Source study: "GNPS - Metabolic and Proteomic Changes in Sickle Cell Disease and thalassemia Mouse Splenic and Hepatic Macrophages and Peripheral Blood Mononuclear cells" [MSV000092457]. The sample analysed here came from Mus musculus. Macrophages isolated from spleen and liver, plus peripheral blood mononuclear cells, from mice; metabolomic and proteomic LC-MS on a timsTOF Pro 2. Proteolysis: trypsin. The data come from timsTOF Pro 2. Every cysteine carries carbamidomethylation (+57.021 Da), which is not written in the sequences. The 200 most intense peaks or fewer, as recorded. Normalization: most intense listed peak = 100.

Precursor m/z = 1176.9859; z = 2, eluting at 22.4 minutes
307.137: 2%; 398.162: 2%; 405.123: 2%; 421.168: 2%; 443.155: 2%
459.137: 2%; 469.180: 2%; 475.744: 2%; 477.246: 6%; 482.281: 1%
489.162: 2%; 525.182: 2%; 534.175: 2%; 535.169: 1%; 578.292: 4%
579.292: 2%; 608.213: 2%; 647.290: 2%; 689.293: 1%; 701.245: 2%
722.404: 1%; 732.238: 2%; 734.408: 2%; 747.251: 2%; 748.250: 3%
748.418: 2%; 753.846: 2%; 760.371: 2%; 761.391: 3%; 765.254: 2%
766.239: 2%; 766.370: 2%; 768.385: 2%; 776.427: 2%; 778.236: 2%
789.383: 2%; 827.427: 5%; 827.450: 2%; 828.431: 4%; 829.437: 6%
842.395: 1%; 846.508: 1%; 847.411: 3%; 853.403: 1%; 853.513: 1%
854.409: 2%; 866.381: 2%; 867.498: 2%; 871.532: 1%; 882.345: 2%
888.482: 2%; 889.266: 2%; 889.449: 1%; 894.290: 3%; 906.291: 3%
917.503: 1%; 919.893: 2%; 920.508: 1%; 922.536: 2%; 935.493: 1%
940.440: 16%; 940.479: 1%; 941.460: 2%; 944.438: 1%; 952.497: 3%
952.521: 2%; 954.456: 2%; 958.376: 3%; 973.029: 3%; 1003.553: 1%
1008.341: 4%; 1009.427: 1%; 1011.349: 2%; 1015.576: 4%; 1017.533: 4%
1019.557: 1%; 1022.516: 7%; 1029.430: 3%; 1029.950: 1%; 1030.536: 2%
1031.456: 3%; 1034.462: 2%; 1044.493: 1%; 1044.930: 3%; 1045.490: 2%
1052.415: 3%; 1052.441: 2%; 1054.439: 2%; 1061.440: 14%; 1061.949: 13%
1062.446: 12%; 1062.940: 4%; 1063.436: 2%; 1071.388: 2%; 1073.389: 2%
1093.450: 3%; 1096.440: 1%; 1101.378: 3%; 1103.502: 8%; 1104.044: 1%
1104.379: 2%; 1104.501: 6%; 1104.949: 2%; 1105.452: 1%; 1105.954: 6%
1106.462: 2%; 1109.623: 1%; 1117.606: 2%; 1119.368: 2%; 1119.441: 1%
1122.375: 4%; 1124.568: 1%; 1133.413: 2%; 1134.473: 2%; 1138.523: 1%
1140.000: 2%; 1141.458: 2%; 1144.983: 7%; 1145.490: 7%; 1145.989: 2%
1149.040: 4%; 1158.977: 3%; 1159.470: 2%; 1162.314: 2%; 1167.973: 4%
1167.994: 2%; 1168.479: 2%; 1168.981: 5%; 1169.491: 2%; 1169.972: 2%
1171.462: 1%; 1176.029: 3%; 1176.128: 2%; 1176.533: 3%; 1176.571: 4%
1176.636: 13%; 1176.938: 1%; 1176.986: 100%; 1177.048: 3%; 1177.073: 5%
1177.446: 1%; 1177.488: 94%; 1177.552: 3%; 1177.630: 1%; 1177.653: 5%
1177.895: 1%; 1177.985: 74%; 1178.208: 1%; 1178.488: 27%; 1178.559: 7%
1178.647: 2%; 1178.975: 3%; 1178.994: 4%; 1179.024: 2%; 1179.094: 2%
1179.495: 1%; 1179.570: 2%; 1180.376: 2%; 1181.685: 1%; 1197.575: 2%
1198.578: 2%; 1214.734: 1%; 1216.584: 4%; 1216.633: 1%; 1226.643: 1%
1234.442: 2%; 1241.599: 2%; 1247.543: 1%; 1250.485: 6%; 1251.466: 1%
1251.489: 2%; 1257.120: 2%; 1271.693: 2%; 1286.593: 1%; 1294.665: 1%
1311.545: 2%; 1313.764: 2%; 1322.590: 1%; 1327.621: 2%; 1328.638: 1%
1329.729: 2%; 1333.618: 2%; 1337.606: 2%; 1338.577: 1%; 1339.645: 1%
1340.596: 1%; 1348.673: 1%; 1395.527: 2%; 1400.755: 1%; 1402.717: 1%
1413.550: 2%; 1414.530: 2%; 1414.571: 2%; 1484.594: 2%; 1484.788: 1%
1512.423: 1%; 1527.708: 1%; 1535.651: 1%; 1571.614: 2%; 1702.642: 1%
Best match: SGSPCM[Oxidation]EENELYSSSTTGLCK (confident, 99%)
Error: +0.7 ppm
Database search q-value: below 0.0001
Neutral mass: 2351.957 Da
Stretches of unproven order: S1-G2, P4-E7, S15-T16, G18-K21
Fragment matches:
1176.986: prec^2
940.440: y9
1061.440: y18^2
1061.949: y18^2 isotope
1062.446: y18^2 2nd isotope
1103.502: y10
1145.490: prec-64^2 isotope
1144.983: prec-64^2
477.246: y4
1104.501: y10 isotope
1250.485: b11
1008.341: b9
1216.584: y11
1167.973: prec-18^2
578.292: y5
1062.940: y18^2 3rd isotope
894.290: b8
1413.550: b12
1104.949: y19^2
1327.621: y12-18
1198.578: y11-18
766.370: y7
405.123: internal PCM[Oxidation]
765.254: b7
1168.479: prec-18^2 isotope
747.251: b7-18
1052.441: y18-18^2
1251.489: b11 isotope
1395.527: b12-18
1073.389: b10-64
1145.989: prec-64^2 2nd isotope
579.292: y5 isotope
1119.368: b10-18
1105.452: y19^2 isotope
853.403: y8
1096.440: y19-17^2